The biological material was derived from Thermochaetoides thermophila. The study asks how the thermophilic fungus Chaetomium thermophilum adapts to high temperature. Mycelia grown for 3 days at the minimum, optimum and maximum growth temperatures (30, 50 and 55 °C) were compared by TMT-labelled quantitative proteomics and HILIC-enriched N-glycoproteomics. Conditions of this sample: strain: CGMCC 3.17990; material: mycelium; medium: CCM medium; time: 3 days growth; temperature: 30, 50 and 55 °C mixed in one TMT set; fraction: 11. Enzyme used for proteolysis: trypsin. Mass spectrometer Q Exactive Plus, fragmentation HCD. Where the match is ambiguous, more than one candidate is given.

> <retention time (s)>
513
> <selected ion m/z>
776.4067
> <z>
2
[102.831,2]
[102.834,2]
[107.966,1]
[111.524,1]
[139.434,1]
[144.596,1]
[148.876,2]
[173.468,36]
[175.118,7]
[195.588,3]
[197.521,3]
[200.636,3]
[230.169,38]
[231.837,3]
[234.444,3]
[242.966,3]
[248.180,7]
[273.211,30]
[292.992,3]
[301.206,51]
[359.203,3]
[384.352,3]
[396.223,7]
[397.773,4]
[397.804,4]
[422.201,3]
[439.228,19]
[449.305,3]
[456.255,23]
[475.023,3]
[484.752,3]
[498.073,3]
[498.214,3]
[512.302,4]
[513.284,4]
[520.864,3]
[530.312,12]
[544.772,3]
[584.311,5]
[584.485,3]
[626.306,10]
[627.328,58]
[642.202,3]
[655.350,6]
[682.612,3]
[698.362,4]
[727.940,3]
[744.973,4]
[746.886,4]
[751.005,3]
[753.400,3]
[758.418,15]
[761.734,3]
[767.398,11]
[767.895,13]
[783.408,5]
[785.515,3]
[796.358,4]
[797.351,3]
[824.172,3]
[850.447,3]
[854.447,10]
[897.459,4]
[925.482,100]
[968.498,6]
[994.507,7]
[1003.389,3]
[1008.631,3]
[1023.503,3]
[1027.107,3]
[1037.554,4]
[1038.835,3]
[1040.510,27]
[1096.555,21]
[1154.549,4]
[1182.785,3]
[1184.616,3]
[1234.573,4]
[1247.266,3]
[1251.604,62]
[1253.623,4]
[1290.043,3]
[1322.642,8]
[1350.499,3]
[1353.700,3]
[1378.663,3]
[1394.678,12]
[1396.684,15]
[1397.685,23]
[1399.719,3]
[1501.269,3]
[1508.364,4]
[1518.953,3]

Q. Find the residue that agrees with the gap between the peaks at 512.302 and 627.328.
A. Gap: 115.026 | Match: asparagine (N) with deamidation | Residue mass: 115.027

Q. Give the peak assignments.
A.
| m/z | ion |
|---|---|
| 175.118 | y1 |
| 359.203 | y3 |
| 456.255 | y4 |
| 584.311 | y5 |
| 655.350 | y6 |
| 783.408 | y7 |
| 854.447 | y8 |
| 925.482 | y9 |
| 1040.510 | y10 |
| 1154.549 | y11 |
| 1251.604 | y12 |
| 626.306 | y12++ |
| 301.206 | b1 |
| 512.302 | b3 |
| 627.328 | b4 |
| 698.362 | b5 |
| 897.459 | b7 |
| 968.498 | b8 |
| 1096.555 | b9 |
| 439.228 | y4-NH3 |
| 1234.573 | y12-NH3 |
| 273.211 | a1 |
| 767.398 | p-H2O++ |
| 767.895 | p-NH3++ |
| 230.169 | tag ion |

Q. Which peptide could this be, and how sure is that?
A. (+229.16)-APNN(+0.98)AAQAQPPSR
Confidence in the match: confident, 99%

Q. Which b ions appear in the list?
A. b1, b3, b4, b5, b7, b8 and b9.

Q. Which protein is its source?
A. non-specific serine/threonine protein kinase (CTHT_0023350, G0S4S4, Chaetomium thermophilum), residues 475 to 487.